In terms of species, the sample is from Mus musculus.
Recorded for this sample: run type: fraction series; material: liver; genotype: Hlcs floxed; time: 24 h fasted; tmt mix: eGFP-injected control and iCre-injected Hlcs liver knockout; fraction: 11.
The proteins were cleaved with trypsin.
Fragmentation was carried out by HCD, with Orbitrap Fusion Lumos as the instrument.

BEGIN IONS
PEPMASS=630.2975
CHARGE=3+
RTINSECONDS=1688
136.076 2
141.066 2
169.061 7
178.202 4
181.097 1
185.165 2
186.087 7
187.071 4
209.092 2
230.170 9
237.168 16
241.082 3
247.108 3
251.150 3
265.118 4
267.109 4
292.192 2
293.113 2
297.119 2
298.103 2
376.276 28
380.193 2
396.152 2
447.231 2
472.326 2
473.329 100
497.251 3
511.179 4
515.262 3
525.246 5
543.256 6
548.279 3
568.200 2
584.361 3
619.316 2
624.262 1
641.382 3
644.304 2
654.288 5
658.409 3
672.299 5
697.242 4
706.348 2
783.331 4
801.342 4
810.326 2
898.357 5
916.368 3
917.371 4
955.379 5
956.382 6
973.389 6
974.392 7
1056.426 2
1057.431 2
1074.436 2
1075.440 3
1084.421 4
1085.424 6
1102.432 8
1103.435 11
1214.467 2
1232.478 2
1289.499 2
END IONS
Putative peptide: EYLHEEDGEEGQPK[TMT6plex]
Probability: 99%
PTMs: a TMT 6/10/11-plex tag on K14
Elemental formula: C78[13C]4H122N19[15N]O31
Error: +0.9 ppm
Source protein: High mobility group nucleosome-binding domain-containing protein 5 (Hmgn5, Q9JL35)
Measured neutral mass: 1887.871 Da
Stretches of unproven order: E1-Y2, L3-H4, G11-Q12
Ions assigned: 376.276 -> y1, 473.329 -> y2, 237.168 -> y2++, 658.409 -> y4, 293.113 -> b2, 543.256 -> b4, 672.299 -> b5, 801.342 -> b6, 916.368 -> b7, 973.389 -> b8, 1102.432 -> b9, 584.361 -> y3-NH3, 641.382 -> y4-NH3, 525.246 -> b4-H2O, 654.288 -> b5-H2O, 783.331 -> b6-H2O, 898.357 -> b7-H2O, 955.379 -> b8-H2O, 1084.421 -> b9-H2O, 265.118 -> a2, 515.262 -> a4, 644.304 -> a5, 1074.436 -> a9, 169.061 -> GE-H2O internal, 186.087 -> GQ internal, 187.071 -> GE internal, 251.150 -> LH internal, 267.109 -> HE internal, 380.193 -> LHE internal, 396.152 -> HEE internal, 511.179 -> HEED internal, 136.076 -> imm. Y, 230.170 -> cleaved tag, 917.371 -> b7 iso1, 974.392 -> b8 iso1, 1103.435 -> b9 iso1